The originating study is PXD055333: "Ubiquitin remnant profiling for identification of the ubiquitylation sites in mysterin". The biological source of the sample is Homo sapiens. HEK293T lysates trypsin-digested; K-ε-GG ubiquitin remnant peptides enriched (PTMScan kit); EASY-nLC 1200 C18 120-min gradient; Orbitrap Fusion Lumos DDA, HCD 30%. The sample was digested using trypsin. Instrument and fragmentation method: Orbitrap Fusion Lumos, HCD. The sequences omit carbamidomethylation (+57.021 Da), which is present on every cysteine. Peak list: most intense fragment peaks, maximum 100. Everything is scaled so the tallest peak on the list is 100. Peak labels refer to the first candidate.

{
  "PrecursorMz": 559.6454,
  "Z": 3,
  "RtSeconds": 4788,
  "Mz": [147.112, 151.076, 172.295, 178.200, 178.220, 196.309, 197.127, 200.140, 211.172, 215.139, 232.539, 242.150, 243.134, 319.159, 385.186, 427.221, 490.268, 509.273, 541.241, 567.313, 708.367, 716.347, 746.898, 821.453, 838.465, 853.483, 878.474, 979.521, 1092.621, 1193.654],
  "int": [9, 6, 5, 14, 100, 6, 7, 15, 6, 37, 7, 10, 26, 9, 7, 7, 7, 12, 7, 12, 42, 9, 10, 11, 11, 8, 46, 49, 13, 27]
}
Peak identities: [(147.11, "y1 +K"), (319.16, "y3 +GD"), (708.37, "y5 +FK[GG]"), (821.45, "y6 +L"), (878.47, "y7 +G"), (979.52, "y8 +T"), (490.27, "y8^2"), (1193.65, "y10 +TL"), (243.13, "b2 +IE"), (567.31, "b5-18"), (838.47, "b8-18"), (215.14, "a2"), (242.15, "IQ internal")]
Sequences that fit:
  IEIQTLTGLFK[GG]GDK 0.99
Modified residues: a diglycine remnant of ubiquitin on K11 | Elemental formula: C75H125N19O24 | Precursor mass error: -0.1 ppm | Explained intensity: 55% | Bond coverage: 8 of 13 | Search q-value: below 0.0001 | Protein match: Caspase-6 (CASP6, P55212) | Taxon: Homo sapiens | Measured neutral mass: 1675.914 Da